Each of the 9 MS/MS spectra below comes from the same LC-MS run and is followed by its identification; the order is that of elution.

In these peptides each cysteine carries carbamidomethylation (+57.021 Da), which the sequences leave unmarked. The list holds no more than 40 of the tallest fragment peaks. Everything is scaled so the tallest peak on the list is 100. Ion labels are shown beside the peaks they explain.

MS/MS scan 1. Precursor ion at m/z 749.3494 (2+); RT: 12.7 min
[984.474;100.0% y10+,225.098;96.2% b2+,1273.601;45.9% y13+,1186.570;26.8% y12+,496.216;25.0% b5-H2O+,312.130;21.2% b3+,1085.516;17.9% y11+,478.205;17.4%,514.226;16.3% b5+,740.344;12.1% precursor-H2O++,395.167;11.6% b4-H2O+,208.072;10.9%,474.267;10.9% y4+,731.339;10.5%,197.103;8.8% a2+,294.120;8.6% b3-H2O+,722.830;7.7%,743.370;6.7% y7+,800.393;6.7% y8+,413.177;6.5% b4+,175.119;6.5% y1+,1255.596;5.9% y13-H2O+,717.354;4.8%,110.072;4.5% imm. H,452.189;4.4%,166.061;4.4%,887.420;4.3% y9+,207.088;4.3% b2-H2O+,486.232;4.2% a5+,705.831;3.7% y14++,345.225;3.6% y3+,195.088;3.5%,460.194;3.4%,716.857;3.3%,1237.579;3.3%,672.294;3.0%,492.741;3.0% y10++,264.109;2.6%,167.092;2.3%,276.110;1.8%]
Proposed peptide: SHSTTPSGPGDEVAR (confident, 99%)
Precursor error: -0.9 ppm
Explained intensity: 85%

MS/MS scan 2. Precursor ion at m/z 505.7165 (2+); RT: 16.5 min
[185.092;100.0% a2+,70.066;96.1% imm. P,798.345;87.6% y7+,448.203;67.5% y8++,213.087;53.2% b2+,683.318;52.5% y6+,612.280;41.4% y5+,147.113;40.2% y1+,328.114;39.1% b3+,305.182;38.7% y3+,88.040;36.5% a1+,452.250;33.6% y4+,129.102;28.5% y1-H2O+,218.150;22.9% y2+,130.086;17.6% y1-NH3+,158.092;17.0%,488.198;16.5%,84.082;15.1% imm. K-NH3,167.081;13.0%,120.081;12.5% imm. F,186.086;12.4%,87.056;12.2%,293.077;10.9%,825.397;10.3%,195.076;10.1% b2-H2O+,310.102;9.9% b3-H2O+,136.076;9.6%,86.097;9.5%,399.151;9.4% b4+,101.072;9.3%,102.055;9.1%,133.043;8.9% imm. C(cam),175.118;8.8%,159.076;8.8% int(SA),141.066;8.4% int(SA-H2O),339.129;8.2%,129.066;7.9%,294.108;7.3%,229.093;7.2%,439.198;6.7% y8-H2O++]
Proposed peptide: DPDACFSAK (confident, 99%)
Precursor error: +0.9 ppm
Explained intensity: 83%

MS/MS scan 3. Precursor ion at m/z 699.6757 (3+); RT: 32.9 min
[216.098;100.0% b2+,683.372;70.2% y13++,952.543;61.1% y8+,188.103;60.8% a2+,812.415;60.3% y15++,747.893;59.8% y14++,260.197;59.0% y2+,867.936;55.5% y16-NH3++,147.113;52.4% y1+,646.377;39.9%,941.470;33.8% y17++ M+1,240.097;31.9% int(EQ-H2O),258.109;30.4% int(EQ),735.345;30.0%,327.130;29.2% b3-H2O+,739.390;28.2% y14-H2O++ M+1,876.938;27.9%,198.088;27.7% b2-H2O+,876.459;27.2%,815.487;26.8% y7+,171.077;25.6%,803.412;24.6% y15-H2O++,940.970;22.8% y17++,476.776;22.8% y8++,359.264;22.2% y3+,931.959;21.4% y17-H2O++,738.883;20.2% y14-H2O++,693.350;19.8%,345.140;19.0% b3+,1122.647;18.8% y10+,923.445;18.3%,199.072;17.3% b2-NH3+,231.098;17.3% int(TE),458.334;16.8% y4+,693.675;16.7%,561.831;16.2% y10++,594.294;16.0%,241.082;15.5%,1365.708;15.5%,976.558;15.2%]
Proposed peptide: NTEQEEGGEAVHEVEVVIK at M+1 (fairly confident, 90%)
Explained intensity: 79%

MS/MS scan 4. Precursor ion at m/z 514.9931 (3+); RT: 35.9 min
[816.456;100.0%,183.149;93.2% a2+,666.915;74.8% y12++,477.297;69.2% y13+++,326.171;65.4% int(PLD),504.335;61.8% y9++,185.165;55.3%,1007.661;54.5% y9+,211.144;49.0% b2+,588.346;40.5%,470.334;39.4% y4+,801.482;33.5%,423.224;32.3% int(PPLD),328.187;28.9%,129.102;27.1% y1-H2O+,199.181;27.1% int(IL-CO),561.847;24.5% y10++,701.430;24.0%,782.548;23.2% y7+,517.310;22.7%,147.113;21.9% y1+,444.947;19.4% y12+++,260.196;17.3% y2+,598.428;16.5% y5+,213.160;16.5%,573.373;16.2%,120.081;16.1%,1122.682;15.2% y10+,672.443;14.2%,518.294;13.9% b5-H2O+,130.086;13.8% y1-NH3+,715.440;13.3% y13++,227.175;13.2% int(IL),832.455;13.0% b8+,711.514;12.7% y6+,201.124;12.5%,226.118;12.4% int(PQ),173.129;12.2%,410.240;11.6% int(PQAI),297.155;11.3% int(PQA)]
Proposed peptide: LPPLDPQAIKPILK (confident, 99%)
Precursor error: +1.9 ppm
Explained intensity: 68%

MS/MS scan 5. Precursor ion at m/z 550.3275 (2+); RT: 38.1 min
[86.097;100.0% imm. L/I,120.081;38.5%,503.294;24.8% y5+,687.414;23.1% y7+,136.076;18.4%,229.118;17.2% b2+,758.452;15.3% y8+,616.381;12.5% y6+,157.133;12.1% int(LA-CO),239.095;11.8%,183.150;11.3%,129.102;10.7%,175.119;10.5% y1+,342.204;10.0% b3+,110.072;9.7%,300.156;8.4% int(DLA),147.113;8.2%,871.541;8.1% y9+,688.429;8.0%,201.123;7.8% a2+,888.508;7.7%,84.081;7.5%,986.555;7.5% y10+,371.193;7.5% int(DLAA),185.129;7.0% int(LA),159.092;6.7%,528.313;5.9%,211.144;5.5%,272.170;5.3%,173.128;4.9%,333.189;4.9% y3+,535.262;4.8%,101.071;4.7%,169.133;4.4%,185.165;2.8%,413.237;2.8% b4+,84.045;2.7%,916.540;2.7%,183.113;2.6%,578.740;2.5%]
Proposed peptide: IDLAALGITGR (confident, 99%)
Precursor error: +0.7 ppm
Explained intensity: 60%

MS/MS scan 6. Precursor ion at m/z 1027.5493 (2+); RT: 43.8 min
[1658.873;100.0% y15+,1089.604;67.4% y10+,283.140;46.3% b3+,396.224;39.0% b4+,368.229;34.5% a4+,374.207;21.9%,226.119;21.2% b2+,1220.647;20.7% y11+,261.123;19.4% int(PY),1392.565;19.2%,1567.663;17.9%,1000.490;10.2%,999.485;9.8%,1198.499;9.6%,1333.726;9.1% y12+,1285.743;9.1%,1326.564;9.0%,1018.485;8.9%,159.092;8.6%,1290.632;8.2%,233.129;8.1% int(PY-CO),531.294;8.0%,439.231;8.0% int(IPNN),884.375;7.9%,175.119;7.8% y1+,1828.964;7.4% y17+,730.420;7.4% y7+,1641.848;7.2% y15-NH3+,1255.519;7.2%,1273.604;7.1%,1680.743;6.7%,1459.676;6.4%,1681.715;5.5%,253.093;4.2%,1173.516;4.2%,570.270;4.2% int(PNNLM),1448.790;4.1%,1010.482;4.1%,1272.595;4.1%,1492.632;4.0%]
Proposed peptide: PQGIPNNLMPYVSQVAIGR (fairly confident, 90%)
Precursor error: +3.0 ppm
Explained intensity: 66%

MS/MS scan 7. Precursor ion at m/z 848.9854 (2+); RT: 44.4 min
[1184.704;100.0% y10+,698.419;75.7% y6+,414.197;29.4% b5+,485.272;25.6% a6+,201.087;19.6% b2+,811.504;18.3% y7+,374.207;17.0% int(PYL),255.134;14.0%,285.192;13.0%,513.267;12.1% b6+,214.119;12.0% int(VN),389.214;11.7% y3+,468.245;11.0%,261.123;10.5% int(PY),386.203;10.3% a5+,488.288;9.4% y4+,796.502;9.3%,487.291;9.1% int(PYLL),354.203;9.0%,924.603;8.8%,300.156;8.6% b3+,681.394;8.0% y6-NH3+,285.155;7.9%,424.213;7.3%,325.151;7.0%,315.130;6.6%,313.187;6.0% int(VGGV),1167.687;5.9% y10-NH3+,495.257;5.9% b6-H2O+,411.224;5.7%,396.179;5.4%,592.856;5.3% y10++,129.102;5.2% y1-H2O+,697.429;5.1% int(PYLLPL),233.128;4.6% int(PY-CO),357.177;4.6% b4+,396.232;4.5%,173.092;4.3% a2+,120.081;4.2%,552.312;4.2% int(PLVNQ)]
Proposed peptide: AEVGGVPYLLPLVNQK (confident, 99%)
Precursor error: +0.2 ppm
Explained intensity: 79%

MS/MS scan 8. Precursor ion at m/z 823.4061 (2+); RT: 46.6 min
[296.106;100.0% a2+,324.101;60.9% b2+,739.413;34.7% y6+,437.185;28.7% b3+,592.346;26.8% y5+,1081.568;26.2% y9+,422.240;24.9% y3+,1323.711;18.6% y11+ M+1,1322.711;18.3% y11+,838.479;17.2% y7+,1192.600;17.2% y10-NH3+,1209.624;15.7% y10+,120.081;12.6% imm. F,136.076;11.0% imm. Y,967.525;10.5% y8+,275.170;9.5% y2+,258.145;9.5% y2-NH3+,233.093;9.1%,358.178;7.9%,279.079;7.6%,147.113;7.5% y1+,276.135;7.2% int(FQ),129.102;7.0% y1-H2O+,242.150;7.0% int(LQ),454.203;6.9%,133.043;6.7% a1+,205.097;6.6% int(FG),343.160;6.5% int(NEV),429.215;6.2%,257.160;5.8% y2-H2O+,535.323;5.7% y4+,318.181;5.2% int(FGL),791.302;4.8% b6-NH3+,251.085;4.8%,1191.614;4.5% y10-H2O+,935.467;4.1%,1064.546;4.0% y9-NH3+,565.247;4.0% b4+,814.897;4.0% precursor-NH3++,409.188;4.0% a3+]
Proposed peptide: CYLQNEVFGLFQK (confident, 99%)
Precursor error: +0.4 ppm
Explained intensity: 92%

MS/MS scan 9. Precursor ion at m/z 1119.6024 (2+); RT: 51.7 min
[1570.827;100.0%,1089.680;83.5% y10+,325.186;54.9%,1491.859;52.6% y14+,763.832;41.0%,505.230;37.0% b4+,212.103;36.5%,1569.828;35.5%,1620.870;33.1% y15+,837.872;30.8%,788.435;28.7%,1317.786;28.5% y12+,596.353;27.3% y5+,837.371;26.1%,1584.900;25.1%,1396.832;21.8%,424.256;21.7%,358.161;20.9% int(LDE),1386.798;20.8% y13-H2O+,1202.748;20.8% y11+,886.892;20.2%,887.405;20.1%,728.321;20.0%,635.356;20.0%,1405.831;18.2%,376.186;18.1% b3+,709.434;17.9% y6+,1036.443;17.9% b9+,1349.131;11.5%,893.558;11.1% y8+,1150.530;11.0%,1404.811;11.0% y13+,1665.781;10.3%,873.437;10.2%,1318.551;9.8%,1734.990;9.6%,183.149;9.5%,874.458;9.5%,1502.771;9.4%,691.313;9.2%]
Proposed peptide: FLDELESSDLPVALLLAQHK (confident, 99%)
Precursor error: -1.8 ppm
Explained intensity: 39%

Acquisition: The analysed material came from Homo sapiens. Recorded for this sample: run type: fraction series; strain: Hep3B; material: cells; health: hepatocellular carcinoma; method: Q Exactive, data-dependent LC-MS/MS; fraction: fraction 15. Fragmentation type: HCD.